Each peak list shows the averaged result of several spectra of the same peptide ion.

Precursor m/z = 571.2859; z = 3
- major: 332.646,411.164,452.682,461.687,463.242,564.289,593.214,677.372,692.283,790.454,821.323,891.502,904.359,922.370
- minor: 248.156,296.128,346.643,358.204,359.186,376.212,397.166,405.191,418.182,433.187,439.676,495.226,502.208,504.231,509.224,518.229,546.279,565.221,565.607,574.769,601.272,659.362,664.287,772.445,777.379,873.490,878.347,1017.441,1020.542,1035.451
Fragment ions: 248.156 (y2) | 376.212 (y3) | 463.242 (y4) | 564.289 (y5) | 677.372 (y6) | 790.454 (y7) | 891.502 (y8) | 1020.542 (y9) | 777.379 (y13²⁺) | 296.128 (b3) | 433.187 (b4) | 593.214 (b5) | 692.283 (b6) | 346.643 (b6²⁺) | 821.323 (b7) | 411.164 (b7²⁺) | 922.370 (b8) | 461.687 (b8²⁺) | 1035.451 (b9) | 518.229 (b9²⁺) | 574.769 (b10²⁺) | 358.204 (y3-H2O) | 359.186 (y3-NH3) | 546.279 (y5-H2O) | 659.362 (y6-H2O) | 772.445 (y7-H2O) | 873.490 (y8-H2O) | 904.359 (b8-H2O) | 452.682 (b8-H2O²⁺) | 1017.441 (b9-H2O) | 509.224 (b9-H2O²⁺) | 405.191 (a4) | 565.221 (a5) | 664.287 (a6) | 565.607 (prec-NH3³⁺) | 418.182 (int TSQT)
ID: SAHHC(+57.02)VETLLTSQTK (99%)
Molecular formula: C71H118N22O25S
Explained intensity: 92%
Stretches of unproven order: S1-A2, T14-K15

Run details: Material from Zea mays was analysed. Fragmentation was carried out by CID.